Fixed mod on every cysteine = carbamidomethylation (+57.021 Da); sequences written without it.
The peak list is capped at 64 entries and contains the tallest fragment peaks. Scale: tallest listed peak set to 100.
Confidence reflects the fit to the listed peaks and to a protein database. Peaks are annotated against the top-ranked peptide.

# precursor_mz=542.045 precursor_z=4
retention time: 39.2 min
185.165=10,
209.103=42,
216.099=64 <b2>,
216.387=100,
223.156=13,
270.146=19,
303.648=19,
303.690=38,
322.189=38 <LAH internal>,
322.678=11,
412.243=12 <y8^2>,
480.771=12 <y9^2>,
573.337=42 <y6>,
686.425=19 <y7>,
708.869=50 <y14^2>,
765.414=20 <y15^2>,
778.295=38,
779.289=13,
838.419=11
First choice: TNVLAHIGVGQDHHIAGQAVK - 90%
Explained intensity: 45%; Bonds covered: 7 of 20; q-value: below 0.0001; Residues the ladder does not order: T1-N2, V3-H6, G8-D12, A16-K21

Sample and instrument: The material is from Streptococcus mutans serotype C. The sample: material: cytoplasmic membrane; medium: Terleckyj defined medium; genotype: wild type. Peptides were generated by digestion with trypsin. Data acquired on Q Exactive HF.